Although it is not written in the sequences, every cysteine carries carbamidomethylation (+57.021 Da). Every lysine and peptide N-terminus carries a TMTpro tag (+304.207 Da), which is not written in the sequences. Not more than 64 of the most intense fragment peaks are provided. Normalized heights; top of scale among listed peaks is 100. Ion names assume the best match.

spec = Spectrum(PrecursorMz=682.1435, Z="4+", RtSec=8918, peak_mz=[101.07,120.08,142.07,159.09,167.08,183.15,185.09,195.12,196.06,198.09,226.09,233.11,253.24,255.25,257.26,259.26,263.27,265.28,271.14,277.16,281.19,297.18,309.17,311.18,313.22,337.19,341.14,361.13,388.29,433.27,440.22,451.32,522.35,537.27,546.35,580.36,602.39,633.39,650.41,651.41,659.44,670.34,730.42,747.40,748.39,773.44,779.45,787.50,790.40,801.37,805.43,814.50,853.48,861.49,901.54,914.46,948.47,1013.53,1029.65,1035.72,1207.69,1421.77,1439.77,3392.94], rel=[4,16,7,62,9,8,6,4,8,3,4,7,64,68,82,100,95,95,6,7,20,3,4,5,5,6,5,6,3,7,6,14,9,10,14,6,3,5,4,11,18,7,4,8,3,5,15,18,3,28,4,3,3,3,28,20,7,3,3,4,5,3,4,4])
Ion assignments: y1 +K at 451.32, y2 +A at 522.35, y3 +Q at 650.41, y4 +E at 779.45, b1 +Q at 433.27, b2 +L at 546.35, b3 +L at 659.44, b4 +Q at 787.50, b5 +N at 901.54, y3-NH3 at 633.39, imm W at 159.09
Plausible peptides: {"QLLQNPPAGVDPIIWEQAK": "high, 99%"}
Modifications: only the fixed ones
Formula: C113[13C]14H203N27[15N]4O34
Mass error: -0.4 ppm
Explained intensity: 19%
Backbone bonds with an ion: 9 of 18
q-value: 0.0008
Measured neutral mass: 2724.545 Da

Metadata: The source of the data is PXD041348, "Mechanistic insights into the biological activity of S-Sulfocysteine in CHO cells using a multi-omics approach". Sample organism: Cricetulus griseus. Sample conditions: run type: fraction series; strain: CHO-K1 GS; material: cells; extract: tryptic peptides, high pH reversed-phase fraction; fraction: fraction 3. Digestion protease: trypsin. Acquisition was done on timsTOF Pro.